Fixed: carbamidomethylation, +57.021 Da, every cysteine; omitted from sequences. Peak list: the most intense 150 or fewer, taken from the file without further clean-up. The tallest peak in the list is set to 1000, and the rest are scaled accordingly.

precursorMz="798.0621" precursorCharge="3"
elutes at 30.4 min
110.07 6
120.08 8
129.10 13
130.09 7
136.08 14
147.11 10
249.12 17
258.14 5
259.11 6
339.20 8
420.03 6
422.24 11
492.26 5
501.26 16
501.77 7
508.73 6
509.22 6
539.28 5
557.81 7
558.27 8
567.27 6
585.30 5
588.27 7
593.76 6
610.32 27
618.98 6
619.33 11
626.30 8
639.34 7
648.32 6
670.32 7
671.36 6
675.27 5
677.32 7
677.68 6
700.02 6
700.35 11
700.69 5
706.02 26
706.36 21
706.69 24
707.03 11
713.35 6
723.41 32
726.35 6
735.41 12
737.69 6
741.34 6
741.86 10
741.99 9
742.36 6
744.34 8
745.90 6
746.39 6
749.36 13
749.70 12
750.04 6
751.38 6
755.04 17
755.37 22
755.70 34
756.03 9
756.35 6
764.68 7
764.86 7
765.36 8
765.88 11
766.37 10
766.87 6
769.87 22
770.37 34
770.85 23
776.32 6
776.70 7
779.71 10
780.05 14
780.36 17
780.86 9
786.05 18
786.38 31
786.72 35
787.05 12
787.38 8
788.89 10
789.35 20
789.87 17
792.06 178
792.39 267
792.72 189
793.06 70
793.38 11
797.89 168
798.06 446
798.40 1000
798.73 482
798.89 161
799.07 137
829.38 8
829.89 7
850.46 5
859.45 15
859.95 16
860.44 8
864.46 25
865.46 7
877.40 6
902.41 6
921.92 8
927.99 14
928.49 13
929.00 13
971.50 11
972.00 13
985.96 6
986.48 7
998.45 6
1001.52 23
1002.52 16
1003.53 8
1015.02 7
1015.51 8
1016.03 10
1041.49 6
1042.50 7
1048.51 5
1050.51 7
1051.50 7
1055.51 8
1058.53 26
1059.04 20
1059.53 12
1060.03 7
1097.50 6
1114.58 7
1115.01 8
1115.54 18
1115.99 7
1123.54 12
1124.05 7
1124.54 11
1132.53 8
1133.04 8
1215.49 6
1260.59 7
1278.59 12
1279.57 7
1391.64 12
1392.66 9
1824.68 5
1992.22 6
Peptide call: EFSSSHNINVYIHENAKFQK (99%)
Formula: C107H158N30O33 | Calculated monoisotopic mass: 2391.1608 Da | Precursor error: +1.6 ppm
Peak annotations: 110.07 (imm. H) | 120.08 (imm. F) | 129.10 (y1-H2O) | 130.09 (y1-NH3) | 136.08 (imm. Y) | 147.11 (y1) | 249.12 (a2) | 258.14 (y2-NH3) | 259.11 (b2-H2O) | 422.24 (y3) | 492.26 (y8-H2O++) | 501.26 (y8++) | 501.77 (y8++ 13C) | 508.73 (b9++) | 557.81 (y9++) | 558.27 (b10++) | 639.34 (y10++) | 675.27 (b6) | 735.41 (y6) | 745.90 (y12++) | 756.35 (b13-NH3++) | 764.86 (b13++) | 765.36 (b13++ 13C) | 792.06 (p-H2O+++) | 792.39 (p-H2O+++ 13C) | 792.72 (p-H2O+++ 13C2) | 793.06 (p-H2O+++ 13C3) | 798.06 (p+++) | 798.40 (p+++ 13C) | 798.73 (p+++ 13C2) | 799.07 (p+++ 13C3) | 829.38 (b14++) | 829.89 (b14++ 13C) | 850.46 (y14-H2O++) | 859.45 (y14++) | 859.95 (y14++ 13C) | 864.46 (y7) | 865.46 (y7 13C) | 877.40 (b15-H2O++) | 902.41 (b8) | 921.92 (b16++) | 927.99 (y15++) | 928.49 (y15++ 13C) | 971.50 (y16++) | 972.00 (y16++ 13C) | 985.96 (b17++) | 998.45 (b9-H2O) | 1001.52 (y8) | 1002.52 (y8 13C) | 1003.53 (y8 13C2) | 1015.02 (y17++) | 1050.51 (b18-H2O++) | 1058.53 (y18++) | 1059.04 (y18++ 13C) | 1097.50 (b10-H2O) | 1114.58 (y9) | 1115.01 (b19-NH3++) | 1123.54 (b19++) | 1124.05 (b19++ 13C) | 1124.54 (b19++ 13C2) | 1260.59 (b11-H2O) | 1278.59 (b11) | 1391.64 (b12)

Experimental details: Precursors were fragmented using HCD. No biological sample was used; the peptides were synthesised.